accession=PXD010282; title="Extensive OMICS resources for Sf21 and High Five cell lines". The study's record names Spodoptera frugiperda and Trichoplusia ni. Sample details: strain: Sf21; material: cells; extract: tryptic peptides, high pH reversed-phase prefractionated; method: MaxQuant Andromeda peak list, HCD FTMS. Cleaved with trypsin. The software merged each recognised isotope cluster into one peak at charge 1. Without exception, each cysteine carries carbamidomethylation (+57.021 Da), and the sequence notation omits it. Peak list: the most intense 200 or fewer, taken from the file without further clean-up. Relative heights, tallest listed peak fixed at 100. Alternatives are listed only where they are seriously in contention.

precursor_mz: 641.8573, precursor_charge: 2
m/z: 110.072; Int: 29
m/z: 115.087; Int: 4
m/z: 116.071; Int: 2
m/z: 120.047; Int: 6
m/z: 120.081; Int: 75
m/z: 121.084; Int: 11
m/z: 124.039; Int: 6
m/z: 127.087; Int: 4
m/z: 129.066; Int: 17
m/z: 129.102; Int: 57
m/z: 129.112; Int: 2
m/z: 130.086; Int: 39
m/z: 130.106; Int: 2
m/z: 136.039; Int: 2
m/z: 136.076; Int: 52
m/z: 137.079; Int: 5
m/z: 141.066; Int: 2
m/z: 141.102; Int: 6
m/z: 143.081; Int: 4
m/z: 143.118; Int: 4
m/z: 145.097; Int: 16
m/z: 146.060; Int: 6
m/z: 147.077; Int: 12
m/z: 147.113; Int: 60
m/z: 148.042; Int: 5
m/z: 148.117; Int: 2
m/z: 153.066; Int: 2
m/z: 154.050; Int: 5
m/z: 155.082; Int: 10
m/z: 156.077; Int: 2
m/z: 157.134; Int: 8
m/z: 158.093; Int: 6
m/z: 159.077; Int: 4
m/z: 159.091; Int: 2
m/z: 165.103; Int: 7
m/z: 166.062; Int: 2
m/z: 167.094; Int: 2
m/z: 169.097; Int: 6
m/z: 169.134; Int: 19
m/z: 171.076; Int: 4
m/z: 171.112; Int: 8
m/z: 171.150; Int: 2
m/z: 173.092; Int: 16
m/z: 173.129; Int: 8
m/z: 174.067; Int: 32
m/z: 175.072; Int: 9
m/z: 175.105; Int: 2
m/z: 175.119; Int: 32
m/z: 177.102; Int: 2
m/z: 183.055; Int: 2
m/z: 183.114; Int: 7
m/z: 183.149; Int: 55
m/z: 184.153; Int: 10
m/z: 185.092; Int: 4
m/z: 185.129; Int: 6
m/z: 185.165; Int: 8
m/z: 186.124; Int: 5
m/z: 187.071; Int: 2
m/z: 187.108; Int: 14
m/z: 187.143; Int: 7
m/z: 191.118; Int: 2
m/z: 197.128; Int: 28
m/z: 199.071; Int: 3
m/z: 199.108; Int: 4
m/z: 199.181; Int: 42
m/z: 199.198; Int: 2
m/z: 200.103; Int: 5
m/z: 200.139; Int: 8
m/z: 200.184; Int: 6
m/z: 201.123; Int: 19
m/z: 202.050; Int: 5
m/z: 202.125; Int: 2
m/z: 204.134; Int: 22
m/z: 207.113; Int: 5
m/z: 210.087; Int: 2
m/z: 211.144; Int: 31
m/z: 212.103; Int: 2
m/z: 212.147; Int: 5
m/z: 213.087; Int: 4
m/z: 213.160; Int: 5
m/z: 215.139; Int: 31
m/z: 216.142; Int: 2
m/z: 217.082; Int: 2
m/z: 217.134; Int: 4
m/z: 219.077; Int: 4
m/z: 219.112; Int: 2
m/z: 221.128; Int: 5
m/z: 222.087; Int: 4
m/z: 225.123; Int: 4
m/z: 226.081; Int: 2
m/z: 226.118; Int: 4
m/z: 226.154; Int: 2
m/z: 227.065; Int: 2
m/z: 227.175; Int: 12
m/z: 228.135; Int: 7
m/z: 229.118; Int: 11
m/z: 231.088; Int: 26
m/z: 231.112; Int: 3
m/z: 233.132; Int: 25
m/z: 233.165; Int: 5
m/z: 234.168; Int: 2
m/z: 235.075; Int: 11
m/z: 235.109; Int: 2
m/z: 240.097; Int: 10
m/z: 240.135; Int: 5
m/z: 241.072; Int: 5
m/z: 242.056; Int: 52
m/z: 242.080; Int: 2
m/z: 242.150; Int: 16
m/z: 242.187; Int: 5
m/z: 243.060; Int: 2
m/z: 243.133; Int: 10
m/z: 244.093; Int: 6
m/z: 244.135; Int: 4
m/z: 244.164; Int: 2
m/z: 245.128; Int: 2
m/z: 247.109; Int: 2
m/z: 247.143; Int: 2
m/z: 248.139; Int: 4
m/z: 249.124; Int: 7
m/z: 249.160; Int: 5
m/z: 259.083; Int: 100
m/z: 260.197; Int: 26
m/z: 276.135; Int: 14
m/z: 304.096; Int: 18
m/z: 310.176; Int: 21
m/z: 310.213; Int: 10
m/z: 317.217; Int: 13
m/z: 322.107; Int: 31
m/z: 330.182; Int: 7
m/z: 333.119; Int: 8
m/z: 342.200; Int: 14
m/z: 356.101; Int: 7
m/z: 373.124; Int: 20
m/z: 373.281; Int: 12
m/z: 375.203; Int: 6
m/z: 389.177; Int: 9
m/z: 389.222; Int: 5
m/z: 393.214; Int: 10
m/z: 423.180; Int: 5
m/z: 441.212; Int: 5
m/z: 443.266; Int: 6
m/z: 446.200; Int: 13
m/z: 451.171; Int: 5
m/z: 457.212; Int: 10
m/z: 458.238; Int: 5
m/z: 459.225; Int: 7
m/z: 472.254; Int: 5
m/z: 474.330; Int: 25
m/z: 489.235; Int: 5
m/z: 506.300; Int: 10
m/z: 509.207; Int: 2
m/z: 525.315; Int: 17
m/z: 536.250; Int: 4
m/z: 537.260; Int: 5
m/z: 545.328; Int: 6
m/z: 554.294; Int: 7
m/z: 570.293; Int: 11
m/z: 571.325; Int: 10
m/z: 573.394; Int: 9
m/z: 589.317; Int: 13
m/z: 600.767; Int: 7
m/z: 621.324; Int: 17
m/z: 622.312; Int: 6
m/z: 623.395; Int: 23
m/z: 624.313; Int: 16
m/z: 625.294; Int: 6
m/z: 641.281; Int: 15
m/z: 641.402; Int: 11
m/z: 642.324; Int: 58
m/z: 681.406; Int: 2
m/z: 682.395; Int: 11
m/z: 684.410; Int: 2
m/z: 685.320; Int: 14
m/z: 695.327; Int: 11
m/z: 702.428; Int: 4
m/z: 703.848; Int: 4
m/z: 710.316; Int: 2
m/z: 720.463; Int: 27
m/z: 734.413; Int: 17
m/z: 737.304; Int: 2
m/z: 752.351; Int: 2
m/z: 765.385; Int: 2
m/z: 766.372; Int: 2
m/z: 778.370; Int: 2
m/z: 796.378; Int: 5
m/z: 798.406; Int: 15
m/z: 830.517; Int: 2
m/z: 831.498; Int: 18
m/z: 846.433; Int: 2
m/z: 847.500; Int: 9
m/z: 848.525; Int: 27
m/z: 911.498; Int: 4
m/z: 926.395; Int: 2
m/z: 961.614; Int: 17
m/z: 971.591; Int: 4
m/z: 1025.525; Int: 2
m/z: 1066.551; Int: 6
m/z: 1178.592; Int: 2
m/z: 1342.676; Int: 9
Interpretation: SSM[Oxidation]IQFVTLLK
How sure: 99%
Modified residues: oxidation on M3; Chemical formula: C58H99N13O17S; Monoisotopic mass: 1281.7003 Da; Matched intensity: 23%; Cleavages seen: 8 of 10; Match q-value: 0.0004; Source protein: Regulatory protein zeste (LOC118279873, A0A9R0E474); Protein positions: 7-17; Protein's organism: Spodoptera frugiperda; Precursor neutral mass: 1281.700 Da; Residues the ladder does not order: S1-M3
Peak assignments: 120.081 -> F immonium; 121.084 -> F immonium M+1; 129.102 -> y1-H2O; 130.086 -> y1-NH3; 130.106 -> y1-H2O M+1; 147.077 -> a2; 147.113 -> y1; 148.117 -> y1 M+1; 242.187 -> y2-H2O; 260.197 -> y2; 304.096 -> b3-H2O; 322.107 -> b3; 373.281 -> y3; 375.203 -> int QFV; 389.222 -> int IQF; 474.330 -> y4; 536.250 -> int M[Oxidation]IQF; 573.394 -> y5; 710.316 -> b6; 720.463 -> y6; 830.517 -> y7-H2O; 831.498 -> y7-NH3; 846.433 -> b8-CH4SO; 848.525 -> y7; 961.614 -> y8